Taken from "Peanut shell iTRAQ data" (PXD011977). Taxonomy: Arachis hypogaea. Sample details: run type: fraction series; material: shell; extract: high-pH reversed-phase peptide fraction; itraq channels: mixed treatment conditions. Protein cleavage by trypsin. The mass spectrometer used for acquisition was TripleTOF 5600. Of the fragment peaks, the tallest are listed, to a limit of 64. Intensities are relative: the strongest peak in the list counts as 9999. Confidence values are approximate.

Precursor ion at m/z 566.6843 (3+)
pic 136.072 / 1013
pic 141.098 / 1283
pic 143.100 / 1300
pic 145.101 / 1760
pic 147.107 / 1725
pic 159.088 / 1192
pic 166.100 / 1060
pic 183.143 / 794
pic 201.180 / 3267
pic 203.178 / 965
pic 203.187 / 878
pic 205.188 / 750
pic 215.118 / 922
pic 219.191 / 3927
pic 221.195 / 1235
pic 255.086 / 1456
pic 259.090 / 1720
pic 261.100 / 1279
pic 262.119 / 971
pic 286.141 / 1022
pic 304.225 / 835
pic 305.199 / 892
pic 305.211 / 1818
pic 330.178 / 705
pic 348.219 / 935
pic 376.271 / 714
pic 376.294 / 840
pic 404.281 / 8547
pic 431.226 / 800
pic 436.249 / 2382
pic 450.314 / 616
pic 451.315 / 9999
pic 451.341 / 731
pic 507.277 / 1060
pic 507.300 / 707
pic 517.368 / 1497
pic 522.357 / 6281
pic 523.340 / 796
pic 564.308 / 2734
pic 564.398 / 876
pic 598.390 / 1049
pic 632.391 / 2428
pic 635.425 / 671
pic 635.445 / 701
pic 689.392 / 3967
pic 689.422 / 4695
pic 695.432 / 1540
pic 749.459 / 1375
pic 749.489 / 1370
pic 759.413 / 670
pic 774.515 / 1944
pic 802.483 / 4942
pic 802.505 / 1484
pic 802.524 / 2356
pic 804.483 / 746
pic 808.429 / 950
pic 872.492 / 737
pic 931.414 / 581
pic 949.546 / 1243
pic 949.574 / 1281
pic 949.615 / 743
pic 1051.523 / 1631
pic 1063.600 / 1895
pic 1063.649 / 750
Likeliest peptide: (itraq8)-VIDGLFNLAK(itraq8) (secure, 99%)
Formula: C65[13C]14H132N18[15N]2O20 | Monoisotopic mass: 1697.0337 Da | Precursor error: -1.6 ppm | Intensity explained: 38% | Backbone bonds with an ion: 9 of 9
Identified fragments: 286.141: internal IDG, 376.294: a1, 404.281: b1, 451.315: y1, 517.368: b2, 522.357: y2, 632.391: b3, 635.445: y3, 689.422: b4, 749.489: y4, 802.505: b5, 949.574: b6, 1063.600: b7